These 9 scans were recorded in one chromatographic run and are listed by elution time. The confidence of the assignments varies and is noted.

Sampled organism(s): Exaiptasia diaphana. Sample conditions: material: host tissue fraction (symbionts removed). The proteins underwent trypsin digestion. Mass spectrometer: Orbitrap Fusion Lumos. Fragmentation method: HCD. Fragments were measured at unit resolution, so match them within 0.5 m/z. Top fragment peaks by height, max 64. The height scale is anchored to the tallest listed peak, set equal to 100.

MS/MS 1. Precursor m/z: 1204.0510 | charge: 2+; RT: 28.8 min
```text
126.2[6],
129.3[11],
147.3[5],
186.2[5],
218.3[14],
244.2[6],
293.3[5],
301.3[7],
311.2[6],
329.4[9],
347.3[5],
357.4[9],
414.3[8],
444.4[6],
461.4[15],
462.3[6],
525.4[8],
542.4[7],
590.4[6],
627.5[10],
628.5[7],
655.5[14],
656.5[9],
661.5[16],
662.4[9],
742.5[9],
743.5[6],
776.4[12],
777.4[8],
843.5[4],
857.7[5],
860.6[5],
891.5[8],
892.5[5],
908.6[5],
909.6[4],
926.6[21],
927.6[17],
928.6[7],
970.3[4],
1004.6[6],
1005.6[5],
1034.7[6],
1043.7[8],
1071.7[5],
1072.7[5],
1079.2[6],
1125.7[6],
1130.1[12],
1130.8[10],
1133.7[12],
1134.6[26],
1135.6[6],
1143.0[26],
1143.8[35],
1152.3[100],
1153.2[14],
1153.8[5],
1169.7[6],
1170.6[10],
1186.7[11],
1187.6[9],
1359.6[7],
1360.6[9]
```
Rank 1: no reliable match

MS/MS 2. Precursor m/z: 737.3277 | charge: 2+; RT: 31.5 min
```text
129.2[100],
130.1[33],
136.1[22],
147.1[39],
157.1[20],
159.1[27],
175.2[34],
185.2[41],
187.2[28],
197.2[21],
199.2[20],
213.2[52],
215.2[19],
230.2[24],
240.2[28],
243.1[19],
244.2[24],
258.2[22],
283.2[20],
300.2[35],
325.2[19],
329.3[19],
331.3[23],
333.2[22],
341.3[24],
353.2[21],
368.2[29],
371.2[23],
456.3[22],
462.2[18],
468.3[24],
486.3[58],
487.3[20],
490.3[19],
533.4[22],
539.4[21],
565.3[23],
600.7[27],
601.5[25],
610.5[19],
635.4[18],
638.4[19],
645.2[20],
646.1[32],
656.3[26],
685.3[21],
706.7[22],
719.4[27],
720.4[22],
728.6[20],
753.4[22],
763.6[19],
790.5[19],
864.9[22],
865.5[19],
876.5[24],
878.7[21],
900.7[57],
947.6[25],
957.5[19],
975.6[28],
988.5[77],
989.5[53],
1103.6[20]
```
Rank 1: PDSADPTAADAEWK
Confidence: 99%
Mass error: -0.7 ppm
Species: Exaiptasia diaphana
Order taken from the database: P1-D2, P6-T7, A9-D10
Marked peaks: 129.2 = y1-H2O, 147.1 = y1, 159.1 = immonium W, 185.2 = a2, 213.2 = b2, 300.2 = b3, 333.2 = y2, 353.2 = b4-H2O, 371.2 = b4, 462.2 = y3, 468.3 = b5-H2O, 486.3 = b5, 487.3 = b5 13C, 533.4 = y4, 565.3 = b6-H2O, 656.3 = a7, 719.4 = y6, 728.6 = precursor-H2O++, 790.5 = y7, 988.5 = y9, 989.5 = y9 13C, 1103.6 = y10

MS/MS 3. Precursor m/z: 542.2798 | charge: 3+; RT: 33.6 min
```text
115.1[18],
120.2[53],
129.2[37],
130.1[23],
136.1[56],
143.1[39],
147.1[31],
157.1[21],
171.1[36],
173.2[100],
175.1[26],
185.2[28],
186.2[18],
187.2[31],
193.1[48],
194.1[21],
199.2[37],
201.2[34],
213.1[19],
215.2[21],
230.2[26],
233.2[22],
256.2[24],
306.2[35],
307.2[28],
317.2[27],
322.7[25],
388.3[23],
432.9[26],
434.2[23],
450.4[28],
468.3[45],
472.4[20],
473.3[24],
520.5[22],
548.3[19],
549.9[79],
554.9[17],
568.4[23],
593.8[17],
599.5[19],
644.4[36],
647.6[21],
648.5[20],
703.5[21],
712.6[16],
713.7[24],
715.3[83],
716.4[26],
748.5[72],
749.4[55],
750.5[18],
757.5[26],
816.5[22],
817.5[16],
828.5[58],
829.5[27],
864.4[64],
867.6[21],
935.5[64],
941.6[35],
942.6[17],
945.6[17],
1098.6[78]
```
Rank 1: SLEADYETAQQKIK selected as M+1
Confidence: 99%
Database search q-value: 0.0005
Species: Exaiptasia diaphana
Order taken from the database: S1-L2, E3-Y6, K12-I13
Marked peaks: 129.2 = y1-H2O, 136.1 = immonium Y, 147.1 = y1, 173.2 = a2, 201.2 = b2, 322.7 = y5++, 388.3 = y3, 473.3 = y8++, 554.9 = y9++ or b10++, 644.4 = y5, 703.5 = y12-H2O++, 712.6 = y12++, 715.3 = y6, 716.4 = y6 13C, 816.5 = y7, 945.6 = y8

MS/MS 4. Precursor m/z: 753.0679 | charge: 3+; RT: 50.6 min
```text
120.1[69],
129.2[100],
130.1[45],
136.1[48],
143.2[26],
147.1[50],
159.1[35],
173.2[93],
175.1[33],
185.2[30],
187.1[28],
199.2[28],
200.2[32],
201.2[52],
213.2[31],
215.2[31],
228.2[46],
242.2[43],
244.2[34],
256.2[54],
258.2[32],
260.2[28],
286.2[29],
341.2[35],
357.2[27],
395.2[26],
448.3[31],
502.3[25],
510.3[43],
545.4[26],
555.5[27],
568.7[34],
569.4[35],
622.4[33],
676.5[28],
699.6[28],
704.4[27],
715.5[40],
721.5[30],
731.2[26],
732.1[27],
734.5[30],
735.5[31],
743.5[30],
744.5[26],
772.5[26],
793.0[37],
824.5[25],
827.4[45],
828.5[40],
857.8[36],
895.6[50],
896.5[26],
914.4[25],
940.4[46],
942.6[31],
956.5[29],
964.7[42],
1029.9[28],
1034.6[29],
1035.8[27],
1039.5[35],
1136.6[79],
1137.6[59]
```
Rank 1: SLETLEGSSPD(cam)KQIGVELVAK
Confidence: 40%
Could also be: SLETLEGSSPDK(cam)QIGVELVAK (10%); SLETLE(cam)GSSPDKQIGVELVAK (5%); something else (45%)
Marked peaks (best match): 129.2 = y1-H2O, 147.1 = y1, 173.2 = a2, 200.2 = y2-H2O, 201.2 = b2, 510.3 = y14+++, 715.5 = y7, 793.0 = y15++, 857.8 = y16++, 914.4 = b17++ or y17++, 956.5 = y9, 964.7 = y18++

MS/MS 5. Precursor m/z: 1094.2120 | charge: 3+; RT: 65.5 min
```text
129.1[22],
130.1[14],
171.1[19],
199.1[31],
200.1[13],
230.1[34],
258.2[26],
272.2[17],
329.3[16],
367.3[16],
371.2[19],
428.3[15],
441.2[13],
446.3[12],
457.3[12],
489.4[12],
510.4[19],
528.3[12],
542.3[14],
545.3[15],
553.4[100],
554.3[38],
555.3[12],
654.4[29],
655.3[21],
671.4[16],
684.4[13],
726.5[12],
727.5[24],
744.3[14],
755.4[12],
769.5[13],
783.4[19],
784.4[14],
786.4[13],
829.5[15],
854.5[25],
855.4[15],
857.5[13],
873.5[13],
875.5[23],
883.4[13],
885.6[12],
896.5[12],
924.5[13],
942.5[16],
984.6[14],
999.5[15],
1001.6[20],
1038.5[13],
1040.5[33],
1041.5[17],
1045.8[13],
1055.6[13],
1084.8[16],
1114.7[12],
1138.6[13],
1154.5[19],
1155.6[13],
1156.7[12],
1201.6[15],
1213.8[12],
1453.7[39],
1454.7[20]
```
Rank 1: VVATLDDDLLTLNVENTPTTNGEAETPPSPR selected as M+1
Confidence: 90%
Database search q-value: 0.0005
Species: Exaiptasia diaphana
Order taken from the database: A3-T4, L5-D8, T11-T17, P18-T20, G22-E23, P27-S29, P30-R31
Marked peaks: 199.1 = b2, 272.2 = y2, 371.2 = b4, 553.4 = y5, 554.3 = y5 13C, 654.4 = y6, 727.5 = y14++, 783.4 = y7, 829.5 = b8, 854.5 = y8, 855.4 = y8 13C, 924.5 = b9-H2O, 942.5 = b9, 1040.5 = y10, 1041.5 = y10 13C, 1055.6 = b10, 1138.6 = b11-H2O, 1154.5 = y11, 1155.6 = y11 13C, 1213.8 = b23++, 1453.7 = y14, 1454.7 = y14 13C

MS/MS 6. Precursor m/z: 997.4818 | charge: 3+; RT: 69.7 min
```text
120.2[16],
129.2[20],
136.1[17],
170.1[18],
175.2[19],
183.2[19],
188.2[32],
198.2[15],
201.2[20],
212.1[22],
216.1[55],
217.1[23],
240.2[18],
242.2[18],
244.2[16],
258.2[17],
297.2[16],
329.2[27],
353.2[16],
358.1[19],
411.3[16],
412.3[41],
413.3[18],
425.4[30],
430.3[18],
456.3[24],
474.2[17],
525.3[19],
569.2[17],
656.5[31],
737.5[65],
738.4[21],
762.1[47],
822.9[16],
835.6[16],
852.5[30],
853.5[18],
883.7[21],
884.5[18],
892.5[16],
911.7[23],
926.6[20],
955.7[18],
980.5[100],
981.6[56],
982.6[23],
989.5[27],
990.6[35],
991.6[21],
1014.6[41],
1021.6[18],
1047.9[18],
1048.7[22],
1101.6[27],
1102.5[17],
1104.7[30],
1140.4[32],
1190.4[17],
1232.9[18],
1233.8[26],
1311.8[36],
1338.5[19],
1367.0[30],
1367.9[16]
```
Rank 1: no reliable match

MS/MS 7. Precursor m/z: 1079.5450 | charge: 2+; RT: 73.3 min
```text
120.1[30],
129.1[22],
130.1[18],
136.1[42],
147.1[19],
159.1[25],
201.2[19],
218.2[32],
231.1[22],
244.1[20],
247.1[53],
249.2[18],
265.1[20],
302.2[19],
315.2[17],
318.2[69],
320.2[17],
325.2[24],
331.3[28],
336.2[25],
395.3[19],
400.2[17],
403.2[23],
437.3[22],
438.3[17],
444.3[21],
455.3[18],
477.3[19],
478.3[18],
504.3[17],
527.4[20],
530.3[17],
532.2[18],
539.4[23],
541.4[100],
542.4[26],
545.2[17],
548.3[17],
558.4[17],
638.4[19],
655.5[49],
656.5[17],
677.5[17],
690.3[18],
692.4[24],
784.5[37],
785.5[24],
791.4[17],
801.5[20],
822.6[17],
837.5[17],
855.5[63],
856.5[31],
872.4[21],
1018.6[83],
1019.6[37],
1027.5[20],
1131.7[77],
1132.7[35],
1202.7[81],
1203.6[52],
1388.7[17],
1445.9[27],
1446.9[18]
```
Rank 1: YTAFTEGWALYAENPLIAK
Confidence: 99%
Mass error: -1.3 ppm
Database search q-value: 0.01
Species: Exaiptasia diaphana
Order taken from the database: Y1-T2, F4-E6
Marked peaks: 120.1 = immonium F, 129.1 = y1-H2O, 147.1 = y1, 159.1 = immonium W, 201.2 = y2-NH3, 218.2 = y2, 247.1 = b2-H2O, 265.1 = b2, 318.2 = b3-H2O, 331.3 = y3, 336.2 = b3, 444.3 = y4, 455.3 = a4, 541.4 = y5, 542.4 = y5 13C, 638.4 = y6-NH3, 655.5 = y6, 656.5 = y6 13C, 784.5 = y7, 785.5 = y7 13C, 837.5 = y8-H2O, 855.5 = y8, 856.5 = y8 13C, 1018.6 = y9, 1019.6 = y9 13C, 1027.5 = b9, 1131.7 = y10, 1132.7 = y10 13C, 1202.7 = y11, 1203.6 = y11 13C, 1388.7 = y12, 1445.9 = y13, 1446.9 = y13 13C

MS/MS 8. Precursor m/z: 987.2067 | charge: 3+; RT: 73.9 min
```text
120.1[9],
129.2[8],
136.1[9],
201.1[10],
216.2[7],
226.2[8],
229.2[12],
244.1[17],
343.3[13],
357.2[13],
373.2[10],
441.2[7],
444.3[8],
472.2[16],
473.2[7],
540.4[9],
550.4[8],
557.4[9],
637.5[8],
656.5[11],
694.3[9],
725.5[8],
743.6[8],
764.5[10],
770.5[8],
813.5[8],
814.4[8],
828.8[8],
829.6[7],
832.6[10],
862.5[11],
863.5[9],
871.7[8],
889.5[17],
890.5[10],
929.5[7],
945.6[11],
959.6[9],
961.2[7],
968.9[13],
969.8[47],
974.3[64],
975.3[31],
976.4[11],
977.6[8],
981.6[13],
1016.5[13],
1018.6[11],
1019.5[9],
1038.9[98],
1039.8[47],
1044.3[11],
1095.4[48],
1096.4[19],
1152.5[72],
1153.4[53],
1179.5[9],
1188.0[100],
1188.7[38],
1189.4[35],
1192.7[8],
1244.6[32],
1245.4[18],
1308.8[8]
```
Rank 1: VENELANIEGLNYIIVRPAITYGIGAR selected as M+1
Confidence: 98%
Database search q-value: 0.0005
Species: Exaiptasia diaphana
Order taken from the database: V1-E2, N12-I14, V16-R17, P18-R27
Marked peaks: 136.1 = immonium Y, 201.1 = a2, 229.2 = b2, 343.3 = b3, 444.3 = a4, 472.2 = b4, 557.4 = a5, 637.5 = y12++, 656.5 = b6, 694.3 = y13++, 770.5 = b7, 889.5 = y16++, 945.6 = y17++, 974.3 = y18++, 1018.6 = y10, 1019.5 = y10 13C, 1038.9 = y19++, 1095.4 = y20++, 1152.5 = y21++, 1188.0 = y22++, 1244.6 = y23++, 1308.8 = y24++

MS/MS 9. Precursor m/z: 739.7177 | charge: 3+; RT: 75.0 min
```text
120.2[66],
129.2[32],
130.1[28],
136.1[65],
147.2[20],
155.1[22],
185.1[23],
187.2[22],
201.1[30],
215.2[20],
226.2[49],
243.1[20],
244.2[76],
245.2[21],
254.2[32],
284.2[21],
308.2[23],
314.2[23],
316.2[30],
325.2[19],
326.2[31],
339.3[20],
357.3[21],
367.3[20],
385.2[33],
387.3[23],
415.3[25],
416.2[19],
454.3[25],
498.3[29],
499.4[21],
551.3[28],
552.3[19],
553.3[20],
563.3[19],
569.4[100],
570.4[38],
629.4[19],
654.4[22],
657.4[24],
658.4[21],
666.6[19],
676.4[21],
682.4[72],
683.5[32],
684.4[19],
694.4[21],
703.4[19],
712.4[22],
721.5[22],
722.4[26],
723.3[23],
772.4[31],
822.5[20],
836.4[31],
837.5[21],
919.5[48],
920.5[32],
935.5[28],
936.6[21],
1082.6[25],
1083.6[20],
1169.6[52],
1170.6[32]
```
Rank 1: PSEALAIPGVISYFDANDIPK
Confidence: 99%
Mass error: -2.4 ppm
Order taken from the database: P1-S2, P8-G9, A16-D18
Marked peaks: 120.2 = immonium F, 129.2 = y1-H2O, 136.1 = immonium Y, 147.2 = y1, 185.1 = b2, 226.2 = y2-H2O, 244.2 = y2, 314.2 = b3, 339.3 = y3-H2O, 357.3 = y3, 367.3 = b4-H2O, 385.2 = b4, 454.3 = y4-H2O, 498.3 = b5, 551.3 = b6-H2O, 569.4 = b6, 570.4 = b6 13C, 654.4 = a7, 657.4 = y6, 682.4 = b7, 683.5 = b7 13C, 772.4 = y7, 836.4 = b9, 837.5 = b9 13C, 919.5 = y8, 920.5 = y8 13C, 935.5 = b10, 936.6 = b10 13C, 1082.6 = y9, 1083.6 = y9 13C, 1169.6 = y10, 1170.6 = y10 13C